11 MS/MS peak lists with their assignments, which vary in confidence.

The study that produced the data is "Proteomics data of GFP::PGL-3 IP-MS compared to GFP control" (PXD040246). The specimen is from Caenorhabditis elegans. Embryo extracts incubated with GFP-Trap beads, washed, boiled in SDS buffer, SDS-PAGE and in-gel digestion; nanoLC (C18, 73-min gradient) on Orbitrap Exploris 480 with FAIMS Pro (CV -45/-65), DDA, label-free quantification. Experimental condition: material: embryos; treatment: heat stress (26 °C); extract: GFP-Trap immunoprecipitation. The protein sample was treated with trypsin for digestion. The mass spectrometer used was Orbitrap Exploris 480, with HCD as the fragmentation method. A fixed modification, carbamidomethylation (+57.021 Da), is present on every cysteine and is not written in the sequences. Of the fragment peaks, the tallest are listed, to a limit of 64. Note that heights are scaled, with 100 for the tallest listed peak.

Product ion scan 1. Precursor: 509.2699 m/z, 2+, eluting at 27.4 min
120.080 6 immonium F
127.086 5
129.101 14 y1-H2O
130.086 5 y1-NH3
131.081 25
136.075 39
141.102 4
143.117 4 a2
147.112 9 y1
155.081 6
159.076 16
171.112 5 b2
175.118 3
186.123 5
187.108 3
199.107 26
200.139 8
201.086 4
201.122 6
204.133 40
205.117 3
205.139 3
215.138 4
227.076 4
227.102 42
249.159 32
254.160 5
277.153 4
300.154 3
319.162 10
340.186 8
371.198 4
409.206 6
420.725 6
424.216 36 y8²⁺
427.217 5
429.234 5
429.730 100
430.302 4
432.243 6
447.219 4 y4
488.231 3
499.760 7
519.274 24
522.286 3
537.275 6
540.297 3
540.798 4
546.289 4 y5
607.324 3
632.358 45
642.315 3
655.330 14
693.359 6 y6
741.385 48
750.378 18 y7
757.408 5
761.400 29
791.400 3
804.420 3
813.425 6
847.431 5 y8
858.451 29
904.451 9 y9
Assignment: LGPGFVNGEK - favoured; or LGPGFVNEGK - outside chance
The peaks leave doubt about the order of one residue pair.
Probably co-isolated: GTPEISIDGK (2+, m/z 508.77): b2 159.076, y2 204.133, y3 319.162, y4 432.243, y5 519.274, y6 632.358, y7 761.400, y8 858.451

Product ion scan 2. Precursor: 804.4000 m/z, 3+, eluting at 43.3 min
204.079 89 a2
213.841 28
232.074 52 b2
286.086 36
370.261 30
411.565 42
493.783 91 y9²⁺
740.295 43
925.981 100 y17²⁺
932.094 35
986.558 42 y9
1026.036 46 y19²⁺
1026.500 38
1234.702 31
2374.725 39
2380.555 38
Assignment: CAESLGALLEHEDPKVSESALR - uncertain

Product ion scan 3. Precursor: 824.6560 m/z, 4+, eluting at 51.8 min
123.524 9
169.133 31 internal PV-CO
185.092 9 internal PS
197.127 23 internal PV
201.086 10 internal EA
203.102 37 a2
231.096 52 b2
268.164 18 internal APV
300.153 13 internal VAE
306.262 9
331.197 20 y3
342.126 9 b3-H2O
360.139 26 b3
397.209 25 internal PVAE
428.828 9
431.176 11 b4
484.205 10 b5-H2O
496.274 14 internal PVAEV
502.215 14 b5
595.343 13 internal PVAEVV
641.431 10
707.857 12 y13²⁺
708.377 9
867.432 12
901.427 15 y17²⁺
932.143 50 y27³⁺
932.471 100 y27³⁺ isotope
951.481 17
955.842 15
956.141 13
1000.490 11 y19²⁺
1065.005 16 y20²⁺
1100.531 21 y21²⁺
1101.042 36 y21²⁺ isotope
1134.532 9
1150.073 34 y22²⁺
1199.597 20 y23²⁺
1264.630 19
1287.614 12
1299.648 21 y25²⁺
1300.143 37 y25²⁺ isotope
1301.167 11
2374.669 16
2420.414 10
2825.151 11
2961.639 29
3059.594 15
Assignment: TEEAAPVAEVVAEVVTNGDKPAENGKTEEPSK - probable
Mass error: -4.7 ppm | Share of listed intensity explained: 75% | Backbone bonds with an ion: 13 of 31 | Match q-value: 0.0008 | Stretches of unproven order: T1-E2, P6-V7, A8-E9, T16-D19, K20-E29, P30-K32

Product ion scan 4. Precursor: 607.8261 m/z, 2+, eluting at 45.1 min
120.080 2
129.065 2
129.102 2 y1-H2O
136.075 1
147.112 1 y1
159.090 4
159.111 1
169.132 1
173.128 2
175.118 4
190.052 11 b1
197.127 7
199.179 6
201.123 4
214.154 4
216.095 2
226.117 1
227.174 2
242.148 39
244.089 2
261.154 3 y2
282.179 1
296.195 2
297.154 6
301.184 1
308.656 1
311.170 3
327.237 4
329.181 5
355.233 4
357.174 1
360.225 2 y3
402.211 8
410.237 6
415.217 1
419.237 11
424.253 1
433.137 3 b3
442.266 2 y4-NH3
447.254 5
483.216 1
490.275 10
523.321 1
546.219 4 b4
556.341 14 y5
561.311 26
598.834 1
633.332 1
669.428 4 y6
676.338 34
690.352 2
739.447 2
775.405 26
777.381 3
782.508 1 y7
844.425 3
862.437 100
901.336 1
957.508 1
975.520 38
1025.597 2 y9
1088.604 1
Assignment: [Acetyl]-M[Oxidation]ENLIPVVNK - probable
Mass error: -0.0 ppm | Share of listed intensity explained: 11% | Backbone bonds with an ion: 7 of 9 | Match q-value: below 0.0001 | Stretches of unproven order: E2-N3, P6-V7

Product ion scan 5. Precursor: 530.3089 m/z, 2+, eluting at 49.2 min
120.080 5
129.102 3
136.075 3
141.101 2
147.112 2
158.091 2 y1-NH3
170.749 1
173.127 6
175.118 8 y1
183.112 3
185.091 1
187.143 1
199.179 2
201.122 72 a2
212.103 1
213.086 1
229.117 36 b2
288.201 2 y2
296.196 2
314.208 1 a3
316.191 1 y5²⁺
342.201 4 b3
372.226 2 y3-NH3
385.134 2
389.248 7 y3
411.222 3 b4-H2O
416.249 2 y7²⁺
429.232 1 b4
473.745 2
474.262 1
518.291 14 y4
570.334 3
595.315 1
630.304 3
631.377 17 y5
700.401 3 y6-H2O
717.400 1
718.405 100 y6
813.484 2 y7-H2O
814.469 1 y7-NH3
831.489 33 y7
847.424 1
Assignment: DLISLETLR - probable
Mass error: +5.7 ppm | Share of listed intensity explained: 86% | Backbone bonds with an ion: 7 of 8 | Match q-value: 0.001 | Stretches of unproven order: D1-L2

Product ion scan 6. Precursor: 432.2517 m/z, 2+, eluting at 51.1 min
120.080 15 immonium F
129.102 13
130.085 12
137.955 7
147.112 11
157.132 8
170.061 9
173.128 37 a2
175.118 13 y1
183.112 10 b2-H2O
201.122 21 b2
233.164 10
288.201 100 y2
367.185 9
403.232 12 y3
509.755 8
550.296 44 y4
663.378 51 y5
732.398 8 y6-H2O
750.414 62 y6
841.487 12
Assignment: LSIFDLR - secure
Mass error: -2.8 ppm | Share of listed intensity explained: 79% | Backbone bonds with an ion: 6 of 6 | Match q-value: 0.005 | Stretches of unproven order: none

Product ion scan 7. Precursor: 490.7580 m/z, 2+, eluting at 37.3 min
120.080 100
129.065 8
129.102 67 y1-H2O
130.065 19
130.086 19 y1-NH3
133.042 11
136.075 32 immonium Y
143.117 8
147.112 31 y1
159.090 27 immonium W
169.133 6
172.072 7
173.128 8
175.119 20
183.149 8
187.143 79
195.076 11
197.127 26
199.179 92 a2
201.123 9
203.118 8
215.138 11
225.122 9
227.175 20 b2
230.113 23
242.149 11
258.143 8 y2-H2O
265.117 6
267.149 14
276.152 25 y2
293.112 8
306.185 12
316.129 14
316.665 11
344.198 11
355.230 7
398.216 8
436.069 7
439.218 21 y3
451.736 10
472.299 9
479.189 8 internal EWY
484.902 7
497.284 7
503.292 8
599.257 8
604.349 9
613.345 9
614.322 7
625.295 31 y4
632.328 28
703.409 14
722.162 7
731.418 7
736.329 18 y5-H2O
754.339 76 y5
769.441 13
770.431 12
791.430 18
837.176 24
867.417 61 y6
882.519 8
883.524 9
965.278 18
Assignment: ILEWYEK - secure
Mass error: -0.0 ppm | Share of listed intensity explained: 43% | Backbone bonds with an ion: 6 of 6 | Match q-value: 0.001 | Stretches of unproven order: none

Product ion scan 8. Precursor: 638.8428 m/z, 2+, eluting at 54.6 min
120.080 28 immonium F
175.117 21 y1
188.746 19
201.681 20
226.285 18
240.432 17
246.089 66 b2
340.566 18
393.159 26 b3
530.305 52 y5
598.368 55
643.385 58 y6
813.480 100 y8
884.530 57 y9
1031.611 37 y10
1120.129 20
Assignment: MNFAGILGQGLR - secure
Mass error: -3.7 ppm | Share of listed intensity explained: 73% | Backbone bonds with an ion: 6 of 11 | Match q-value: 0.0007 | Stretches of unproven order: M1-N2, G5-I6, G8-L11

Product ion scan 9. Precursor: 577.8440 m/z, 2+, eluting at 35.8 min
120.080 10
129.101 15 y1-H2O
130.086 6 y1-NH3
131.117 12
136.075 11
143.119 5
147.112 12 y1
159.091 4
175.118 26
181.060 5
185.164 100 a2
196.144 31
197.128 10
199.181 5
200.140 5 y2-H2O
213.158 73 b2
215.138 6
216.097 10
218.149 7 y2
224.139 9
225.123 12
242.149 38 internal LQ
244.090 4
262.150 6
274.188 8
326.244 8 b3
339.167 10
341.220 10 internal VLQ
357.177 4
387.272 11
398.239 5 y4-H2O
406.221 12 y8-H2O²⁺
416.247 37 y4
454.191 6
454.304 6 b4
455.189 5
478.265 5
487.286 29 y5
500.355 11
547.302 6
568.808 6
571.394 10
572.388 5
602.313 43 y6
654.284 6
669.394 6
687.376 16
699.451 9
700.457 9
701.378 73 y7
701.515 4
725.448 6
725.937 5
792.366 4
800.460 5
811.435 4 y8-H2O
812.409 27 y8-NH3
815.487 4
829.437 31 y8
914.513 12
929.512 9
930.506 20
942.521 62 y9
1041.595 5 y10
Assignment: LVLQVDAPTAK - secure
Mass error: +2.4 ppm | Share of listed intensity explained: 62% | Backbone bonds with an ion: 9 of 10 | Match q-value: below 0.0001 | Stretches of unproven order: P8-T9

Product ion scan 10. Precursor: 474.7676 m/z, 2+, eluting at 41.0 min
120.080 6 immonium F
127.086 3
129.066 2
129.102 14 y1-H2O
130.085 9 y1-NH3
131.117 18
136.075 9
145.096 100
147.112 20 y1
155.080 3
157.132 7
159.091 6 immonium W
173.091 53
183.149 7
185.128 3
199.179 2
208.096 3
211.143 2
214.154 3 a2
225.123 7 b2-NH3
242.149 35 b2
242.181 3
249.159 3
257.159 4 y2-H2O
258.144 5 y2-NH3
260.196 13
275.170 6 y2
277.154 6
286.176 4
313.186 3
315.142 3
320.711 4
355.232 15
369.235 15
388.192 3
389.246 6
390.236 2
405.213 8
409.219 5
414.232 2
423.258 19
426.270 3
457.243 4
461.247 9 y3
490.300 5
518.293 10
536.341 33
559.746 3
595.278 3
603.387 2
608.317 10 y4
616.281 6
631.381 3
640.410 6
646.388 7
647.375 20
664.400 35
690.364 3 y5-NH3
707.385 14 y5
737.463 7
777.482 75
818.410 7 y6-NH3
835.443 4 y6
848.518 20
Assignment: LQVFWQK - secure
Mass error: -2.4 ppm | Share of listed intensity explained: 22% | Backbone bonds with an ion: 6 of 6 | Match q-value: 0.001 | Stretches of unproven order: none

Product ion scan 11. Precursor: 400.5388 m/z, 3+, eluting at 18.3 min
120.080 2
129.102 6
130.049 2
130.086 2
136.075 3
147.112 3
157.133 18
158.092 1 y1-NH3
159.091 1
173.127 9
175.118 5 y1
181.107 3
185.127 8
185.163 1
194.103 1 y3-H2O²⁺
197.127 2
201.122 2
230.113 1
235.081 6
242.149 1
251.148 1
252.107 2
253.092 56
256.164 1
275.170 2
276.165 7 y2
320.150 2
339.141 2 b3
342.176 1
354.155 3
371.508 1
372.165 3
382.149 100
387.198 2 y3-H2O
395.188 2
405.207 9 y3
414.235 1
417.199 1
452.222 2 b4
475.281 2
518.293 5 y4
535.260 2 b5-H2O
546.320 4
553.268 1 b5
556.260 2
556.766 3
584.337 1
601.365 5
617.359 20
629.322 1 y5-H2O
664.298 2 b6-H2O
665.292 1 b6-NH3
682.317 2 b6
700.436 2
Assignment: SNHLTELETR - probable
Mass error: +0.3 ppm | Share of listed intensity explained: 13% | Backbone bonds with an ion: 7 of 9 | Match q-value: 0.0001 | Stretches of unproven order: S1-H3